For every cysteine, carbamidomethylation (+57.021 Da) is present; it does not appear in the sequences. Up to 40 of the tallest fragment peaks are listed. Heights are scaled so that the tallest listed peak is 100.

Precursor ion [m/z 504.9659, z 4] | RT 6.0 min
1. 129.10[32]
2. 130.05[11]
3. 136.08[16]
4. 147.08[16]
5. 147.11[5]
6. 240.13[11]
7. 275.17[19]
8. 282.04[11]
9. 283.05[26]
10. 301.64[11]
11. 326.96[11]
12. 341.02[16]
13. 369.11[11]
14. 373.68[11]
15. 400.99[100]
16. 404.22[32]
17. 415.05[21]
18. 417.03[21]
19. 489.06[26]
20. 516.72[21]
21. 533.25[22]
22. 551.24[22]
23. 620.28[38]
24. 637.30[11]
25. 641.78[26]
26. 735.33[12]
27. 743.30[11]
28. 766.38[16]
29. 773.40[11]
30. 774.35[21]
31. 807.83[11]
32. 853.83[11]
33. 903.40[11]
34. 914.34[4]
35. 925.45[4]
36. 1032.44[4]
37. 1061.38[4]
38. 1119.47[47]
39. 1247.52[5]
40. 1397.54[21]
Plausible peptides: {"DRYTTHEESYDSEEKQ": 0.99}
Mods: none
Monoisotopic mass: 2015.8345 Da
Explained intensity: 47%
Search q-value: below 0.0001
Precursor neutral mass: 2015.834 Da
Ion assignments: 147.08 y1 | 275.17 y2 | 404.22 y3 | 533.25 y4 | 620.28 y5 | 735.33 y6 | 637.30 b5 | 774.35 b6 | 903.40 b7 | 1032.44 b8 | 516.72 b8++ | 1119.47 b9 | 641.78 b10++ | 1397.54 b11 | 130.05 y1-NH3 | 301.64 y5-H2O++ | 551.24 b9-H2O++

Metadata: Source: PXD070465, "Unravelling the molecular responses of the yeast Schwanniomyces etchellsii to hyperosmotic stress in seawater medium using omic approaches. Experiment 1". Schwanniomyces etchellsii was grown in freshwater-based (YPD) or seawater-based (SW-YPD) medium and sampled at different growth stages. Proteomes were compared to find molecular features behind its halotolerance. Sample conditions: organism: Schwanniomyces etchellsii; strain: CECT 11406; material: yeast cells. The protein sample was treated with trypsin for digestion. For these measurements the instrument was TripleTOF 6600+.